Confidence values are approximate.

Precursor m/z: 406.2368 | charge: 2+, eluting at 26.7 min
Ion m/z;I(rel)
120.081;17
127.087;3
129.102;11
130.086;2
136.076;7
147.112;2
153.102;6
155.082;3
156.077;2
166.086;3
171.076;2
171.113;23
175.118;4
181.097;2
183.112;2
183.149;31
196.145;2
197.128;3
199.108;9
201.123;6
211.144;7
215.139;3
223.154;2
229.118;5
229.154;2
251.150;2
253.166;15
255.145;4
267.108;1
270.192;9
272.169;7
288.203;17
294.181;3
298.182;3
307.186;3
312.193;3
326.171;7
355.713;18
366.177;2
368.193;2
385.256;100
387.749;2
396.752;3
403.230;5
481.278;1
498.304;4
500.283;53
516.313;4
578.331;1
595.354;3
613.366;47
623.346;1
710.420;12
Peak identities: 175.118 (y1), 288.203 (y2), 385.256 (y3), 500.283 (y4), 613.366 (y5), 307.186 (y5++), 199.108 (b2), 312.193 (b3), 270.192 (y2-H2O), 595.354 (y5-H2O), 298.182 (y5-H2O++), 181.097 (b2-H2O), 294.181 (b3-H2O), 171.113 (a2), 183.149 (internal-PL-CO), 197.128 (internal-TI-H2O), 201.123 (internal-ID-CO), 211.144 (internal-PL), 215.139 (internal-TI), 229.118 (internal-ID), 326.171 (internal-IDP)
Peptide call: PTIDPLR (medium); TPLPLDR (very low)
Precursor neutral mass: 810.459 Da

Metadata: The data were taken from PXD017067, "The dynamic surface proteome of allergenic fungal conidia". Sample conditions: organism: Alternaria alternata; material: resting conidia. The digesting enzyme was trypsin. Acquisition instrument: Q Exactive.